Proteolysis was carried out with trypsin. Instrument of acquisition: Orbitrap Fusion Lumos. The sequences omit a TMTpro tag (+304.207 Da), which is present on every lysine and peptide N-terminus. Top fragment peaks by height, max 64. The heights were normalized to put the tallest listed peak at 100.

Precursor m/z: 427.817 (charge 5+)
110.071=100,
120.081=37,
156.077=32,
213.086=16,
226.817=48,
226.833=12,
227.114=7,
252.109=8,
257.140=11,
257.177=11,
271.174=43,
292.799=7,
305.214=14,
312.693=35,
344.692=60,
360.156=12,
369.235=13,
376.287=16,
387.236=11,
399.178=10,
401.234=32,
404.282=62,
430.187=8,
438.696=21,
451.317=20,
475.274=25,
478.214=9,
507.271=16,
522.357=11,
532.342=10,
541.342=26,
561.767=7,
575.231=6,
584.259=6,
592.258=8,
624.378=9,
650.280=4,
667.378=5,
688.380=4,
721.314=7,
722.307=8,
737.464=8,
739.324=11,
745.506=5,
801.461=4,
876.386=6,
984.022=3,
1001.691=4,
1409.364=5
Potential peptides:
1. VHM(+15.99)LPDFVHFNHNAH: 99%
Modifications: oxidation on M3
Calculated mass: 2134.0492 Da
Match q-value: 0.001
Precursor neutral mass: 2134.049 Da
Termini: one end was not made by the enzyme
Peak labels: 110.071 = imm H, 120.081 = imm F, 156.077 = y1, 213.086 = internal PD, 227.114 = y2, 252.109 = internal NH, 271.174 = b2++, 292.799 = y7+++, 305.214 = whole tag, 344.692 = b3++, 360.156 = internal PDF, 376.287 = a1, 399.178 = internal HFN, 401.234 = b4++, 404.282 = b1, 430.187 = y7-NH3++, 438.696 = y7++, 478.214 = y4, 507.271 = b6++, 541.342 = b2, 561.767 = y9++, 575.231 = y5-NH3, 592.258 = y5, 624.378 = b3-CH4SO, 688.380 = b3, 722.307 = y6-NH3, 737.464 = b4-CH4SO, 739.324 = y6, 801.461 = b4, 876.386 = y7